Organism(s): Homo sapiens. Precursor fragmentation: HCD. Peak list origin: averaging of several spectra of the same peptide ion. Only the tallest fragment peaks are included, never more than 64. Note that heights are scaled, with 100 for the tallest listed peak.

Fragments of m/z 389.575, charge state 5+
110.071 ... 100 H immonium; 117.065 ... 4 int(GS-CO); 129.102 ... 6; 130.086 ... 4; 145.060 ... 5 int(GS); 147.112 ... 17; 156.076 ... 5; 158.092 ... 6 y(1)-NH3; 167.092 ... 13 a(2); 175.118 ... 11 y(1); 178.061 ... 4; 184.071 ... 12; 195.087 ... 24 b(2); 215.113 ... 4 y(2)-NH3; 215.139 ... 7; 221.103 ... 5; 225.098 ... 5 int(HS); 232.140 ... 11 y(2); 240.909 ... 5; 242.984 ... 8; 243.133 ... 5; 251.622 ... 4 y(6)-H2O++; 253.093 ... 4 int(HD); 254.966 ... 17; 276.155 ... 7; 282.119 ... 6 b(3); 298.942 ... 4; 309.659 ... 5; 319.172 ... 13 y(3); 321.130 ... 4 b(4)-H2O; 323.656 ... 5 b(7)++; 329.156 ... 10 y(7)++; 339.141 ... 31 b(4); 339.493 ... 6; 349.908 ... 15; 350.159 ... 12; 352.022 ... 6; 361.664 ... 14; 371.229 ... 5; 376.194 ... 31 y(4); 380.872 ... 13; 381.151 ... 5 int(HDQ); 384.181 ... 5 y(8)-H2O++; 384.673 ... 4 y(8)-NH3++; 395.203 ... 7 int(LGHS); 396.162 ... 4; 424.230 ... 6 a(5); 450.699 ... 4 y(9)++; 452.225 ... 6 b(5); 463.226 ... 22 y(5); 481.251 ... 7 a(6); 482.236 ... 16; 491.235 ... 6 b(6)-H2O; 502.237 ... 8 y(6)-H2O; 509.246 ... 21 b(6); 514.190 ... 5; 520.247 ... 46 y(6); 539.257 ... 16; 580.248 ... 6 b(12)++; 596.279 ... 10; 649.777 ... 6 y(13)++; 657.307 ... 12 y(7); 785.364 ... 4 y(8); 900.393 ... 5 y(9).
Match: HGSGLGHSSSHDQHGSGSGR
Posterior probability: 99%
Mods: none | Formula: C75H114N32O30 | Theoretical neutral mass: 1942.8379 Da | Order taken from the database: H1-G2, S8-H11